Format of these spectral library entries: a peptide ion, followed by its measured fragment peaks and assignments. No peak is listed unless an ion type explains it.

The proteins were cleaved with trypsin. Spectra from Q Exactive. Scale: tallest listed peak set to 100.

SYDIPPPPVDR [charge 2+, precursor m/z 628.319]
136.076 ... 6 (Y immonium)
175.119 ... 10 (y1)
195.112 ... 7 (int. PP)
223.107 ... 37 (a2)
251.102 ... 22 (b2)
279.097 ... 4 (int. YD)
292.163 ... 7 (y5++)
340.688 ... 11 (y6++)
366.129 ... 100 (b3)
389.216 ... 41 (y3)
583.321 ... 13 (y5)
603.309 ... 8 (int. PPPPVD)
680.375 ... 14 (y6)
759.416 ... 9 (y7-H2O)
777.425 ... 90 (y7)
1005.533 ... 3 (y9)
Estimated confidence: confident, 99%

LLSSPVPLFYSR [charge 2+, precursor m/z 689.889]
175.119 ... 20 (y1)
183.149 ... 9 (int. PL-CO)
199.181 ... 79 (a2)
211.145 ... 11 (int. PL)
227.175 ... 50 (b2)
425.217 ... 12 (y3)
782.425 ... 100 (y6)
978.547 ... 69 (y8)
1065.594 ... 14 (y9)
1152.593 ... 73 (y10)
Estimated confidence: confident, 99%